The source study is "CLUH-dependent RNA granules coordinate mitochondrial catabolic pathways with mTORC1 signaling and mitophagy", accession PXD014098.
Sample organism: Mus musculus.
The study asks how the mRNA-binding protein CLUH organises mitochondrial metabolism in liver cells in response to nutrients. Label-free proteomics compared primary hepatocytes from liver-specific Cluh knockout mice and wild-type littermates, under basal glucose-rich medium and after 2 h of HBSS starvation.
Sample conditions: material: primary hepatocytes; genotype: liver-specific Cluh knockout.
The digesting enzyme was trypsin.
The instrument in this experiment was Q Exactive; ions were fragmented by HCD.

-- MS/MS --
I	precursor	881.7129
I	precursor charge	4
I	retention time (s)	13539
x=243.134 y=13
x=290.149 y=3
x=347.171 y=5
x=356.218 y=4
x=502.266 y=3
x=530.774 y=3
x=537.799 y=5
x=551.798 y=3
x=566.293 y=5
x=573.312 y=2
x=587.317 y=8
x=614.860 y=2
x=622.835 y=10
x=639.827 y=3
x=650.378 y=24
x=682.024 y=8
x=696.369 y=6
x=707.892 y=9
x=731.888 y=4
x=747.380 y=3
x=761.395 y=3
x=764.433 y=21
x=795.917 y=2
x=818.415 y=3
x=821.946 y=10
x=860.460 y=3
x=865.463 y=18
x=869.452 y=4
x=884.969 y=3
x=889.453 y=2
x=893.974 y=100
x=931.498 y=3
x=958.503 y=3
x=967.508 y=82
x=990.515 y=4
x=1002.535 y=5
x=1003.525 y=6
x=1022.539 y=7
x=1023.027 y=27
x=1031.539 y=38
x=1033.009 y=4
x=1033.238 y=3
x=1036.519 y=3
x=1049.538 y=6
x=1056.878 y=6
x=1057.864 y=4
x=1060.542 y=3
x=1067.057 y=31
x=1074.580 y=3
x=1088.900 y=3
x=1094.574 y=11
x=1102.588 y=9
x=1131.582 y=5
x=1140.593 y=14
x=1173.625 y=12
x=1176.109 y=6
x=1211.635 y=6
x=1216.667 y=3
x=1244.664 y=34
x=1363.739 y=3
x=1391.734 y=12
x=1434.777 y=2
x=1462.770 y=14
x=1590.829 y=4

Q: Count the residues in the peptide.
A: Residue count: 32.

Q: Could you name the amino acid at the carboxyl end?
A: Arginine (R).

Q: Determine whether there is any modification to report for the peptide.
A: No, nothing to report.

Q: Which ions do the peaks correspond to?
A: 243.13 -> b2, 290.15 -> int(AAF), 347.17 -> int(FAQ), 356.22 -> b3, 502.27 -> b8^2, 551.80 -> b9^2, 587.32 -> b10^2, 614.86 -> y11^2, 622.84 -> b11^2, 650.38 -> y12^2, 696.37 -> b12^2, 707.89 -> y13^2, 731.89 -> b13^2, 764.43 -> y14^2, 795.92 -> b14^2, 821.95 -> y15^2, 865.46 -> y16^2, 869.45 -> b15^2, 884.97 -> y17-H2O^2, 889.45 -> b16-NH3^2, 893.97 -> y17^2, 958.50 -> y18-H2O^2, 967.51 -> y18^2, 990.52 -> y27^3, 1003.53 -> b8, 1022.54 -> y19-H2O^2, 1023.03 -> y19-NH3^2, 1031.54 -> y19^2, 1056.88 -> y29^3, 1067.06 -> y20^2, 1094.57 -> y30^3, 1102.59 -> b9, 1131.58 -> y21-H2O^2, 1140.59 -> y21^2, 1173.63 -> b10, 1176.11 -> y22^2, 1211.64 -> y23^2, 1216.67 -> a11, 1244.66 -> b11, 1363.74 -> a12, 1391.73 -> b12, 1434.78 -> a13, 1462.77 -> b13, 1590.83 -> b14

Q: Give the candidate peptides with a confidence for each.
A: LELAQYREVAAFAQFGSDLDAATQQLLSRGVR (99%)

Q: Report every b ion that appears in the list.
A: b2, b3, b8, b9, b10, b11, b12, b13, b14 and b15.

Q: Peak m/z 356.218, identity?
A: The ion at m/z 356.218 is b3, corresponding to the first 3 residues (LEL), charge 1+.

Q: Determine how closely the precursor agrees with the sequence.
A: Since the calculated m/z is 881.7128, the error works out to +0.2 ppm.